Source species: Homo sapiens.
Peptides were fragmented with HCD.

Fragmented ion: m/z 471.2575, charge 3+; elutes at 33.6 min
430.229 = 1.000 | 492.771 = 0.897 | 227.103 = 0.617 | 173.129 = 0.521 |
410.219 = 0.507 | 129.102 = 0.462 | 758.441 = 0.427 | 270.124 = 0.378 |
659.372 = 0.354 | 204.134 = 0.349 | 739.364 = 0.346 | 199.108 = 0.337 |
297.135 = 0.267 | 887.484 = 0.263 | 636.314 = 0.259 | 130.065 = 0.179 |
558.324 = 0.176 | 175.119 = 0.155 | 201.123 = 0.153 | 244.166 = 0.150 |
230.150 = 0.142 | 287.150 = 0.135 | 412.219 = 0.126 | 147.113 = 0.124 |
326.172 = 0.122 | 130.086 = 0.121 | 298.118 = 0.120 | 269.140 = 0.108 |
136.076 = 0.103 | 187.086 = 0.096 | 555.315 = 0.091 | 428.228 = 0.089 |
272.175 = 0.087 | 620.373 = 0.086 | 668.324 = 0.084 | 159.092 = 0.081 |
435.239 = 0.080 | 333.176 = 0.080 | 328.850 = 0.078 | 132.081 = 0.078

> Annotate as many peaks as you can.
y1 at 147.113, y2 at 204.134, y3 at 333.176, y4 at 430.229, y5 at 558.324, y6 at 659.372, y7 at 758.441, y8 at 887.484, y9++ at 492.771, y9+++ at 328.850, b3 at 428.228, y1-H2O at 129.102, y1-NH3 at 130.086, y4-H2O at 412.219, y8-H2O++ at 435.239, b2-H2O at 297.135, b2-NH3 at 298.118, b3-H2O at 410.219, b5-H2O at 636.314, a2 at 287.150, int VT-CO at 173.129, int PE-CO at 199.108, int VT at 201.123, int PE at 227.103, int TK at 230.150, int PEV at 326.172, int PEVTK at 555.315, immonium W at 159.092

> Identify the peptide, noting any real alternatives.
QWLPEVTKPEGK - high